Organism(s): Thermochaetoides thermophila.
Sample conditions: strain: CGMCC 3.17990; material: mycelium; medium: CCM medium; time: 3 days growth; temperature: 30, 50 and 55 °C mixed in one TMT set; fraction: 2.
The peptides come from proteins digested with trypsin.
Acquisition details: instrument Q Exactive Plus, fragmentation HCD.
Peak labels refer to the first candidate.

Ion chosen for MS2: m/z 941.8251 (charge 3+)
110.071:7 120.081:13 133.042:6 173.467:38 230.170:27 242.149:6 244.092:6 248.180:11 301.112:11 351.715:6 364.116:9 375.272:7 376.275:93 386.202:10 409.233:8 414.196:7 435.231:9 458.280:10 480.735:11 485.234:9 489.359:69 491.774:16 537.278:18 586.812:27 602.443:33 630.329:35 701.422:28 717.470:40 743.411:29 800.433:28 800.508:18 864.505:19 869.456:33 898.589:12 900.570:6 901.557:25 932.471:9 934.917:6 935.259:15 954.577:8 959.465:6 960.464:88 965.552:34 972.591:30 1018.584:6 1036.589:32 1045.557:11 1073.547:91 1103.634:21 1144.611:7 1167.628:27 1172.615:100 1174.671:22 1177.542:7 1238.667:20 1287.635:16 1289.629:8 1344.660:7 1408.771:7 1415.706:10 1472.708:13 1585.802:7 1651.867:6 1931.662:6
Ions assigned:
376.275 y1 +K(tmt)
489.359 y2 +I
602.443 y3 +I
717.470 y4 +D
864.505 y5 +M(ox)
965.552 y6 +T
1036.589 y7 +A
1167.628 y8 +M
1238.667 y9 +A
1408.771 y11 +GL
1651.867 y14 +N(deam)GA
458.280 b2 +(tmt)-LD
630.329 b4 +GD
743.411 b5 +I
800.433 b6 +G
960.464 b7 +C(cam)
1073.547 b8 +L
1172.615 b9 +V
1287.635 b10 +N(deam)
1344.660 b11 +G
1415.706 b12 +A
1585.802 b14 +GL
800.508 y5-CH4SO
901.557 y6-CH4SO
972.591 y7-CH4SO
1018.584 y7-H2O
1103.634 y8-CH4SO
1174.671 y9-CH4SO
932.471 a7
1045.557 a8
242.149 int AGL
244.092 int N(deam)GA
301.112 int N(deam)GAG
364.116 int TM(ox)D
133.042 Imm-C(cam)
230.170 intact tag
Candidate: (tmt)-LDGDIGC(cam)LVN(deam)GAGLAMATM(ox)DIIK(tmt)
How sure: very high, 99%
Formula: C115[13C]8H209N27[15N]2O39S3
Precursor error: -3.5 ppm
Matched intensity: 74%
Cleavages seen: 19 of 22
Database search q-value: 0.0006
Taxon: Chaetomium thermophilum
Precursor neutral mass: 2822.453 Da
Residues the ladder does not order: L1-D2, G3-D4, G13-L14